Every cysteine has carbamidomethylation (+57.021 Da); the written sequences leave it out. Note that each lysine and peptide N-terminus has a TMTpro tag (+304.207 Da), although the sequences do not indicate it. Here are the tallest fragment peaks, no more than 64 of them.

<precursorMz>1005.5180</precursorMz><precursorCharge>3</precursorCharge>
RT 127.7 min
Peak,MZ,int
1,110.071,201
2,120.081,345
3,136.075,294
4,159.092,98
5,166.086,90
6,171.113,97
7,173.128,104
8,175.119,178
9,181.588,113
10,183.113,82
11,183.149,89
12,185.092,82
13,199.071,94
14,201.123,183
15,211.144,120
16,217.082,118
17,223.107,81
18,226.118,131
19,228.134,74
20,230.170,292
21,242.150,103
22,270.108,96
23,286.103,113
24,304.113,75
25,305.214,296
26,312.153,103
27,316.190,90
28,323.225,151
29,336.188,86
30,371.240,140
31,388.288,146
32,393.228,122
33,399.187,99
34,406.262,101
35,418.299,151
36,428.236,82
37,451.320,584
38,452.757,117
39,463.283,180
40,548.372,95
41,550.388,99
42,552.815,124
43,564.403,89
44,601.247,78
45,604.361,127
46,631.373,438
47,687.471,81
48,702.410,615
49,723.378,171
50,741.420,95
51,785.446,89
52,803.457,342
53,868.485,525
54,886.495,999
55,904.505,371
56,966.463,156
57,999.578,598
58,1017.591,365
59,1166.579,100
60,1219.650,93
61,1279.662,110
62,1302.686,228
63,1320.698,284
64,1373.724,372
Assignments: 886.495 = b7-H2O, 702.410 = b5, 999.578 = b8-H2O, 631.373 = b4, 1373.724 = b12-H2O, 904.505 = b7, 1017.591 = b8, 120.081 = Imm-F, 803.457 = b6, 305.214 = whole tag, 1320.698 = b11, 1302.686 = b11-H2O, 201.123 = internal LS, 463.283 = b2, 226.118 = internal GPA, 217.082 = internal DT, 286.103 = internal SDT-H2O, 173.128 = internal LS-CO, 406.262 = b1, 171.113 = internal IG, 199.071 = internal DT-H2O, 1219.650 = b10, 166.086 = y1, 785.446 = b6-H2O, 336.188 = y3, 183.113 = internal LS-H2O, 223.107 = y2, 304.113 = internal SDT
ID: TGPAATTLSDTAAAESLVDSSEVTVIGF (prob. 90%)
PTMs: only the fixed ones
Molecular formula: C124[13C]7H213N29[15N]2O49
Theoretical neutral mass: 3013.5304 Da
Error: +0.6 ppm
Share of listed intensity explained: 56%
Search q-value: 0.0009
From protein: Protein disulfide-isomerase (P4hb, P09103)
Protein positions: 135-162
Species: Mus musculus
Neutral mass: 3013.532 Da
Order not shown by the fragments: P3-A4, S9-D10, A12-V25

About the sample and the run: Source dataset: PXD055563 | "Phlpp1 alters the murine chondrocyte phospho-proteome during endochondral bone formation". The analysed material came from Mus musculus. Sample details: material: chondrocytes; extract: total protein (unenriched); fraction: 06. The proteins had been digested by trypsin. Instrument: Orbitrap Fusion Lumos.